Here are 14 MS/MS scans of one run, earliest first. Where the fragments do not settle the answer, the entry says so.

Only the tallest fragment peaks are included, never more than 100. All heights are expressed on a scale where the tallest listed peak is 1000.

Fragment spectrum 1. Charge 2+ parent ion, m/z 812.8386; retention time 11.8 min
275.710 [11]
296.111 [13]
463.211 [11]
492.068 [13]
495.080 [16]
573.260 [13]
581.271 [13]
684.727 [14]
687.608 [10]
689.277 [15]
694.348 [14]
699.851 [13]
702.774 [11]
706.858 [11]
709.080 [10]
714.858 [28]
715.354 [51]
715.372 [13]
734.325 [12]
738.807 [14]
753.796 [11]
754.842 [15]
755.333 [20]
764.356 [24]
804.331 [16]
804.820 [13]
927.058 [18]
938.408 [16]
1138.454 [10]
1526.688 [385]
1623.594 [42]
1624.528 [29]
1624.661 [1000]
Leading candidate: HLDRS[+79.9663]PES[+79.9663]DRPR
Confidence in the match: weak
Alternative assignments: none in contention
Neutral mass: 1623.663 Da
Annotation: 689.277: b5+, 581.271: y9-H3PO4++, 804.331: p-NH3++, 1624.661: p+

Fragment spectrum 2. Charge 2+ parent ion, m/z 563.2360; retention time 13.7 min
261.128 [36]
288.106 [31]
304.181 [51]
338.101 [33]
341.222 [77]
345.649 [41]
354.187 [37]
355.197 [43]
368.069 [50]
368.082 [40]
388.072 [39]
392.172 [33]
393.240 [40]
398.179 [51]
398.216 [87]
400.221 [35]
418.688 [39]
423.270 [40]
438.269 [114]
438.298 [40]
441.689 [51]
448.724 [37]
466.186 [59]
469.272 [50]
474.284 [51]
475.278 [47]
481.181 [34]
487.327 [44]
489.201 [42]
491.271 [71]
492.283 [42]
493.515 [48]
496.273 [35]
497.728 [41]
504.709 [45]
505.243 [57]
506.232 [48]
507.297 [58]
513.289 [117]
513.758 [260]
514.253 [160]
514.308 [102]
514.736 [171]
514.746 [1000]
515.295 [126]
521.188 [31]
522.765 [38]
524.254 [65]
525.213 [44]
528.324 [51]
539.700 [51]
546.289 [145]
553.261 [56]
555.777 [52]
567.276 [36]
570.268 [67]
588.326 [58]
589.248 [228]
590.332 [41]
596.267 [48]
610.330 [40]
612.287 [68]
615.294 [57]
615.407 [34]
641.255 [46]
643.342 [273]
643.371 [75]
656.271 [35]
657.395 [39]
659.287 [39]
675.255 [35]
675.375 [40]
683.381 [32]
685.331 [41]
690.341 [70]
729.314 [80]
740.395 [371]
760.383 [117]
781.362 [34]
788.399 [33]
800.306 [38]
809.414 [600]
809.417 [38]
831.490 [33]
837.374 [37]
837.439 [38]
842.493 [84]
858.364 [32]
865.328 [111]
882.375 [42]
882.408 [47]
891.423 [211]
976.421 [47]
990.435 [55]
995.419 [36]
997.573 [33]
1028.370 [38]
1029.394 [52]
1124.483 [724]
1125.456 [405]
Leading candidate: MSS[+79.9663]PPSSPQK
Confidence in the match: moderate
Alternative assignments: MS[+79.9663]SPPSSPQK, very weak
Protein's organism: Homo sapiens; Neutral mass: 1124.457 Da
Annotation for the first candidate: 546.289: y5+, 643.342: y6+, 740.395: y7+, 355.197: y3-NH3+, 809.414: y8-H3PO4+, 976.421: y9-H2O+, 448.724: y9-H3PO4++, 489.201: y9-NH3++, 288.106: b3-H3PO4+, 368.069: b3-H2O+, 656.271: b7-H3PO4+, 514.253: p-H3PO4++

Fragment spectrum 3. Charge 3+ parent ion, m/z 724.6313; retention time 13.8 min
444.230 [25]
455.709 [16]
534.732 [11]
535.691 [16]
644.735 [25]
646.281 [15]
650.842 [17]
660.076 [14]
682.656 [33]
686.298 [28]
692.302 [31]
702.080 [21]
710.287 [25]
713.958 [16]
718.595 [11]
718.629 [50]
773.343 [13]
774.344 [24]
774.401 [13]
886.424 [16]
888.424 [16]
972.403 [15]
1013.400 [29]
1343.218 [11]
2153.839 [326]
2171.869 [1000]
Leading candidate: QRGSETDT[+79.9663]DSEIHESASDK
Confidence in the match: weak
Alternative assignments: QRGSETDTDS[+79.9663]EIHESASDK, very weak; QRGS[+79.9663]ETDTDSEIHESASDK, very weak; QRGSET[+79.9663]DTDSEIHESASDK, very weak
Protein's organism: Homo sapiens; Neutral mass: 2170.872 Da
Annotation for the first candidate: 773.343: y7+, 886.424: y8+, 774.344: b7+, 535.691: b9++, 1013.400: b18++, 972.403: b9-H3PO4+, 718.629: p-H2O+++, 2171.869: p+

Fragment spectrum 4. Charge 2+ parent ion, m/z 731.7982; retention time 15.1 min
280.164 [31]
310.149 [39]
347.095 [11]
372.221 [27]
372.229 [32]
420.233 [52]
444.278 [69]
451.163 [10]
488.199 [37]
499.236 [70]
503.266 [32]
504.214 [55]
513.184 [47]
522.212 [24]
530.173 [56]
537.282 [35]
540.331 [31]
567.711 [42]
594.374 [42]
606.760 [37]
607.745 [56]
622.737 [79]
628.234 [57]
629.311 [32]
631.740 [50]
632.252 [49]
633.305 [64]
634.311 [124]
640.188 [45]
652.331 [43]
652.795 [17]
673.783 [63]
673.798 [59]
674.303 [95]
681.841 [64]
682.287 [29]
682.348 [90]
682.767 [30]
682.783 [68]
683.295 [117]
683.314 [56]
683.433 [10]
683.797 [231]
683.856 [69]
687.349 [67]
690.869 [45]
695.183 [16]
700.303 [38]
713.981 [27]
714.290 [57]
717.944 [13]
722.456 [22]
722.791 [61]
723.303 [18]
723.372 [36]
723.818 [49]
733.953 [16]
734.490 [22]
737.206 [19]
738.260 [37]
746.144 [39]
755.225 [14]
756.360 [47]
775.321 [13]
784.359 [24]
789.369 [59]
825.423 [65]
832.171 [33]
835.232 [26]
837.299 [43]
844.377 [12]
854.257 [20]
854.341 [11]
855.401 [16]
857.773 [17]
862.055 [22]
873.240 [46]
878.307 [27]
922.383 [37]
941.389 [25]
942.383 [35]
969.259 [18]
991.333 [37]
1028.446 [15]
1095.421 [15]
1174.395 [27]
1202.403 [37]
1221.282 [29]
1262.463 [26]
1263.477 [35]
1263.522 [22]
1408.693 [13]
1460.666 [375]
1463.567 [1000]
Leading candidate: VTSSM[+15.9949]SS[+79.9663]PSMQPK
Confidence in the match: strong
Alternative assignments: none in contention
Protein's organism: Homo sapiens; Neutral mass: 1461.582 Da
Annotation: 372.221: y3+, 503.266: y4+, 687.349: y6+, 854.341: y7+, 941.389: y8+, 1262.463: y11+, 631.740: y11++, 756.360: y7-H3PO4+, 622.737: y11-H2O++, 504.214: b5-H2O+, 775.321: b8-H3PO4+, 1202.403: b11-NH3+, 722.791: p-H2O++, 1263.477: y11+ 13C

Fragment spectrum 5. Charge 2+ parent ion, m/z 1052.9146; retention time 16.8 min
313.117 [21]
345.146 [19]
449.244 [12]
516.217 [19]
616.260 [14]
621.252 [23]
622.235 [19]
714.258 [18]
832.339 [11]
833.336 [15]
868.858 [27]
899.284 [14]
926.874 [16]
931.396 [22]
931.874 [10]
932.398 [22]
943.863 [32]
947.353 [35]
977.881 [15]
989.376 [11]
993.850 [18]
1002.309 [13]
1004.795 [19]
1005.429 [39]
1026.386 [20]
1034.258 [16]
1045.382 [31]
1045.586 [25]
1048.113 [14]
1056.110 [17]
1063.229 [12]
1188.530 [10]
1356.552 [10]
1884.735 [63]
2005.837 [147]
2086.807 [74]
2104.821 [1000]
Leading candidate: ENTEFS[+79.9663]ELELQEWY[+79.9663]K
Confidence in the match: strong
Alternative assignments: none in contention
Protein's organism: Homo sapiens; Neutral mass: 2103.815 Da
Annotation: 833.336: y5+, 1188.530: y8+, 345.146: b3+, 621.252: b5+, 899.284: b7-H2O+, 932.398: b8-H3PO4+, 2104.821: p+

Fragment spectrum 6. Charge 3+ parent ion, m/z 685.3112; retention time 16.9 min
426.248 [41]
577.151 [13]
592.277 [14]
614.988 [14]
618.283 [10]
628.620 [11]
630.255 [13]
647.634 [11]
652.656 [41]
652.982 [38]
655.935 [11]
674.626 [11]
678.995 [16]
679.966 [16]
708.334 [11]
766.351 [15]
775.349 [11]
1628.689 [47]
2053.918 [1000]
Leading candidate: GGGPQAQSHGEARLS[+79.9663]DPPGR
Confidence in the match: very weak
Alternative assignments: GGGPQAQS[+79.9663]HGEARLSDPPGR, very weak
Neutral mass: 2052.912 Da
Annotation for the first candidate: 426.248: y4+, 1628.689: b16+, 708.334: b15-H3PO4++, 652.656: p-H3PO4+++, 2053.918: p+

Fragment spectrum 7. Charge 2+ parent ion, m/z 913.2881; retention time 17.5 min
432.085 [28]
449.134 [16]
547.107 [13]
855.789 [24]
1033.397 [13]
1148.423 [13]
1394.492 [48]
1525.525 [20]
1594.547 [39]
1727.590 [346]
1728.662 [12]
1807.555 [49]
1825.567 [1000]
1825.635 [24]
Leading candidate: VNGDDHHEEDMDMS[+79.9663]D
Confidence in the match: strong
Alternative assignments: none in contention
Protein's organism: Homo sapiens; Neutral mass: 1824.562 Da
Annotation: 432.085: y3+, 547.107: y4+, 1033.397: b9+, 1148.423: b10+, 1394.492: b12+, 1525.525: b13+, 449.134: y4-H3PO4+, 1594.547: b14-H3PO4+, 1825.567: p+

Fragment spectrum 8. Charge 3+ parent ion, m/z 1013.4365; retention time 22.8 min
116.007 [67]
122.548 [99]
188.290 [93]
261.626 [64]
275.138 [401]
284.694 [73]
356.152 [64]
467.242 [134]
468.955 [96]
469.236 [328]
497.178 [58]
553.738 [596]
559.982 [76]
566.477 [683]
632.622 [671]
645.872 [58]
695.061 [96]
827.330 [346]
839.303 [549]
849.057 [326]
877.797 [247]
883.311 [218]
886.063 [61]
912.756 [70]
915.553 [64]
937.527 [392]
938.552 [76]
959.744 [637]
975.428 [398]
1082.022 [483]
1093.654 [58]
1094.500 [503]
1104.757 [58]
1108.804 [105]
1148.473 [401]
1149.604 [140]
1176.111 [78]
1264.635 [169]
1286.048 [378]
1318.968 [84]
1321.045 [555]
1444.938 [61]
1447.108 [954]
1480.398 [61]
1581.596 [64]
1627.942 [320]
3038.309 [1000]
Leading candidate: APQTAPSAQQQRPY[+79.9663]GYEQGQYGNYQQ
Confidence in the match: very weak
Alternative assignments: APQTAPSAQQQRPYGY[+79.9663]EQGQYGNYQQ, very weak; APQTAPSAQQQRPYGYEQGQYGNY[+79.9663]QQ, very weak; APQTAPSAQQQRPYGYEQGQY[+79.9663]GNYQQ, very weak
Neutral mass: 3037.288 Da
Annotation for the first candidate: 275.138: y2+, 1321.045: y22++, 469.236: b5+, 1264.635: b12+, 3038.309: p+

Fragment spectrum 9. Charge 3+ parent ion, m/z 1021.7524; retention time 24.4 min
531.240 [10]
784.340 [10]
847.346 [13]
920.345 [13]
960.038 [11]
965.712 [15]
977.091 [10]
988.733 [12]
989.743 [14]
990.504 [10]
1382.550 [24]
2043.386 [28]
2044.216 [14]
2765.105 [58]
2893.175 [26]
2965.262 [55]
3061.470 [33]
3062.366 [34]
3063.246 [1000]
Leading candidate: VAEPGAEATSS[+79.9663]TGEESGS[+79.9663]EHPPAVPMHNK
Confidence in the match: very weak
Alternative assignments: VAEPGAEATS[+79.9663]STGEESGS[+79.9663]EHPPAVPMHNK, very weak; VAEPGAEATSS[+79.9663]TGEES[+79.9663]GSEHPPAVPMHNK, very weak; VAEPGAEATS[+79.9663]STGEES[+79.9663]GSEHPPAVPMHNK, very weak
Neutral mass: 3062.235 Da
Annotation for the first candidate: 990.504: y9+, 784.340: y14++, 1382.550: y26++, 2893.175: y27+, 988.733: y28+++, 3063.246: p+

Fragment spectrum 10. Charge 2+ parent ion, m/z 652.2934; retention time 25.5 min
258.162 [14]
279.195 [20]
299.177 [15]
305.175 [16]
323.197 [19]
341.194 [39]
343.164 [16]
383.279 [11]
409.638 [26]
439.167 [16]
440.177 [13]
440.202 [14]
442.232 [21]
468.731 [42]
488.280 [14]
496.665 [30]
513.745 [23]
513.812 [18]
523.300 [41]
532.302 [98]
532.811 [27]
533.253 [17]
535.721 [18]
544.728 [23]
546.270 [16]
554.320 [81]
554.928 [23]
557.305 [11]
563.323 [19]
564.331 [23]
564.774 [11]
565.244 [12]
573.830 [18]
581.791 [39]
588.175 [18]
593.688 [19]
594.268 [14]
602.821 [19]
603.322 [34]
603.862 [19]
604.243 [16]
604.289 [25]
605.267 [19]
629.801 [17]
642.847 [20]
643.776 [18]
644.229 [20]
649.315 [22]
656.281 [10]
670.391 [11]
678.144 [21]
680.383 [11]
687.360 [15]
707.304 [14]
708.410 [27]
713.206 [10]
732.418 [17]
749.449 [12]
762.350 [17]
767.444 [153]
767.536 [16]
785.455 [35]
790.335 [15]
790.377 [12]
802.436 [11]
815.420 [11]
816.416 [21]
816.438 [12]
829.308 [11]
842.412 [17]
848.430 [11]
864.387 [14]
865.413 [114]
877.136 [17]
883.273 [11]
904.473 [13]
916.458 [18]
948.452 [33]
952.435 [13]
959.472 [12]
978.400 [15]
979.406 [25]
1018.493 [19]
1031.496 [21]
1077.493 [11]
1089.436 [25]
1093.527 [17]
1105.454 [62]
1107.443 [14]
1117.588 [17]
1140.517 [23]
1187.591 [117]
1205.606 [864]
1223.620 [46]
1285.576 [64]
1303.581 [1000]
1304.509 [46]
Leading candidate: RTT[+79.9663]PLS[+79.9663]AEIR
Confidence in the match: strong
Alternative assignments: RT[+79.9663]TPLS[+79.9663]AEIR, very weak
Protein's organism: Homo sapiens; Neutral mass: 1302.572 Da
Annotation for the first candidate: 488.280: y4+, 865.413: y7+, 439.167: b3+, 557.305: y5-H3PO4+, 670.391: y6-H3PO4+, 767.444: y7-H3PO4+, 948.452: y8-H3PO4+, 341.194: b3-H3PO4+, 1031.496: b9-H3PO4+, 643.776: p-NH3++, 1303.581: p+

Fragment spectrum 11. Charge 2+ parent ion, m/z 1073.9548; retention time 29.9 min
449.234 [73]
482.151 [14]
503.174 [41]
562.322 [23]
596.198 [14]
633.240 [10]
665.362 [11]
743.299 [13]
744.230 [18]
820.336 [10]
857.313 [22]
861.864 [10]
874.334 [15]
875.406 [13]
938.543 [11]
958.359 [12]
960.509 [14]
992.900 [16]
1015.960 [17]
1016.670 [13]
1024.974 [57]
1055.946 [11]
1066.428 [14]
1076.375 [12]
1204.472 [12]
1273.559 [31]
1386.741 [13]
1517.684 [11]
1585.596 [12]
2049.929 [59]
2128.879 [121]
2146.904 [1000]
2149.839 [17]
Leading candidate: NSADDEELTNDS[+79.9663]LTLSQSK
Confidence in the match: moderate
Alternative assignments: NSADDEELTNDSLT[+79.9663]LSQSK, very weak
Protein's organism: Homo sapiens; Neutral mass: 2145.895 Da
Annotation for the first candidate: 449.234: y4+, 562.322: y5+, 1273.559: y11+, 503.174: b5+, 874.334: b8+, 1204.472: b11+, 1585.596: b14+, 960.509: y9-H3PO4+, 744.230: b7-NH3+, 857.313: b8-NH3+, 958.359: b9-NH3+, 1024.974: p-H3PO4++, 2146.904: p+

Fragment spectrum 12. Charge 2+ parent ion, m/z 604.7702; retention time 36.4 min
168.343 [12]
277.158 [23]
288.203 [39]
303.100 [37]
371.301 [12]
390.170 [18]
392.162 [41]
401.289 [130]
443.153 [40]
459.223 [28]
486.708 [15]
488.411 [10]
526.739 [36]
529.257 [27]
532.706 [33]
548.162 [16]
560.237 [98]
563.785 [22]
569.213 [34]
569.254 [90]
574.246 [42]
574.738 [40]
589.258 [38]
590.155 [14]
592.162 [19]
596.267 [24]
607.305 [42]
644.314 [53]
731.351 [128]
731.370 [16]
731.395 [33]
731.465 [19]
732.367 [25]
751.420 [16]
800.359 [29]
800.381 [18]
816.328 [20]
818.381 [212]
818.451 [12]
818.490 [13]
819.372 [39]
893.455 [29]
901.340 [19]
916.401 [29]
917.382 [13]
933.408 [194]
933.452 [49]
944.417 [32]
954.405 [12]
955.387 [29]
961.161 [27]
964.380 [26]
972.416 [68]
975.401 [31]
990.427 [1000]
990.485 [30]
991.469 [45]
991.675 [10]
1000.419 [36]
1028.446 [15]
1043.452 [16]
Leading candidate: AFGDSSY[+79.9663]LLR
Confidence in the match: very strong
Alternative assignments: none in contention
Protein's organism: Homo sapiens; Neutral mass: 1207.526 Da
Annotation: 288.203: y2+, 401.289: y3+, 644.314: y4+, 731.351: y5+, 818.381: y6+, 933.408: y7+, 990.427: y8+, 569.254: y9++, 800.381: y6-H2O+, 972.416: y8-H2O+, 486.708: y8-H2O++

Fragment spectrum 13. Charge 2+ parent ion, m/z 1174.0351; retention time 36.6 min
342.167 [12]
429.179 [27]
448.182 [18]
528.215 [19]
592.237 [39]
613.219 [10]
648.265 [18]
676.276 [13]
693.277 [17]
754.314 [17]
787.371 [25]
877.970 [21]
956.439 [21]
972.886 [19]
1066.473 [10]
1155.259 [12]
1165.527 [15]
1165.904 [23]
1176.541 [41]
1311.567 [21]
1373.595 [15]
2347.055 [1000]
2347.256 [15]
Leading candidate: EAGGNYTPALTEQEVY[+79.9663]AQVAR
Confidence in the match: weak
Alternative assignments: EAGGNYTPALT[+79.9663]EQEVYAQVAR, very weak
Neutral mass: 2346.056 Da
Annotation for the first candidate: 1373.595: y11+, 429.179: b5+, 592.237: b6+, 693.277: b7+, 956.439: b10-H2O+, 1165.527: p-NH3++, 2347.055: p+

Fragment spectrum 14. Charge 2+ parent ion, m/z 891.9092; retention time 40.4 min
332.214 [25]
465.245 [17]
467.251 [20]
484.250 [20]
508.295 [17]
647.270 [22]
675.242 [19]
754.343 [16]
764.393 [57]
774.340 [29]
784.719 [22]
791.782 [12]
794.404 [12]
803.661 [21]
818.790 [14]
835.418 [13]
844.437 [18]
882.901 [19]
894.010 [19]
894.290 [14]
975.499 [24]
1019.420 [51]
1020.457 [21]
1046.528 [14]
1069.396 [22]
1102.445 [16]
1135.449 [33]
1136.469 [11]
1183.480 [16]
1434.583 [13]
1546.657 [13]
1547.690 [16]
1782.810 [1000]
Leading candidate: HVLDALDPNAY[+79.9663]EAFK
Confidence in the match: strong
Alternative assignments: none in contention
Protein's organism: Homo sapiens; Neutral mass: 1781.804 Da
Annotation: 1019.420: y8+, 1546.657: y13+, 465.245: b4+, 764.393: b7+, 975.499: b9+, 1046.528: b10+, 332.214: b3-H2O+, 882.901: p-H2O++, 1782.810: p+

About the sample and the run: This one is from Homo sapiens. Conditions of this sample: strain: HEK293T; material: cell lysate; extract: TiO2 phosphopeptide enrichment. The digesting enzyme was trypsin.